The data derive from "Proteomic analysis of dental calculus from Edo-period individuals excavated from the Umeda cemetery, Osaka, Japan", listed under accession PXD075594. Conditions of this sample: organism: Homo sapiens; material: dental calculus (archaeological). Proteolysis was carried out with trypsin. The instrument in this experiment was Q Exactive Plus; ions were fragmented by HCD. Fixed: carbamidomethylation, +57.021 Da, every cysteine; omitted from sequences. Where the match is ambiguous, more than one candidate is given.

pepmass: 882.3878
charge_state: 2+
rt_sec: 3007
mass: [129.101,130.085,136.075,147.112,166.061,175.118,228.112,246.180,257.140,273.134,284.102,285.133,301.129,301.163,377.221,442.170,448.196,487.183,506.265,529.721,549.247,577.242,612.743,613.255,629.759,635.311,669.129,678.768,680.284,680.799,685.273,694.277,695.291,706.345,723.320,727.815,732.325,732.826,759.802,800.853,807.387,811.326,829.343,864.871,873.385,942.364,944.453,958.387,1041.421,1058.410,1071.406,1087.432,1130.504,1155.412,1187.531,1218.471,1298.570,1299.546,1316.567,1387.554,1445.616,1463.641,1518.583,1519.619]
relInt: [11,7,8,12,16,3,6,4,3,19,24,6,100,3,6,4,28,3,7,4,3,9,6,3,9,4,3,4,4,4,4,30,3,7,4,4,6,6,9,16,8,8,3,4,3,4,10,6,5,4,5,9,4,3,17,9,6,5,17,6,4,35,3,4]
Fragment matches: 129.10 -> y(1)-H2O | 130.09 -> y(1)-NH3 | 136.08 -> immonium Y | 147.11 -> y(1) | 246.18 -> y(2) | 257.14 -> int. HF-CO | 273.13 -> a(2) | 285.13 -> int. HF | 301.13 -> b(2) | 377.22 -> y(3) | 448.20 -> b(3) | 506.27 -> y(4) | 529.72 -> b(9)²⁺ | 549.25 -> a(4) | 577.24 -> b(4) | 629.76 -> b(11)²⁺ | 635.31 -> y(5) | 685.27 -> b(12)-H2O²⁺ | 694.28 -> b(12)²⁺ | 706.35 -> y(6) | 723.32 -> y(13)-H2O²⁺ | 732.33 -> y(13)²⁺ | 732.83 -> y(13)²⁺ 13C | 759.80 -> b(13)²⁺ | 800.85 -> y(14)²⁺ | 807.39 -> y(7) | 873.39 -> precursor-H2O²⁺ | 944.45 -> y(8) | 1130.50 -> y(10) | 1187.53 -> y(11) | 1298.57 -> y(12)-H2O | 1299.55 -> y(12)-NH3 | 1316.57 -> y(12) | 1387.55 -> b(12) | 1445.62 -> y(13)-H2O | 1463.64 -> y(13) | 1518.58 -> b(13)
What it could be:
1. YHFEGGEHTAEEMVK	99%
Mods: none | Precursor mass error: -0.6 ppm | Backbone bonds with an ion: 13 of 14 | Order not shown by the fragments: G6-E7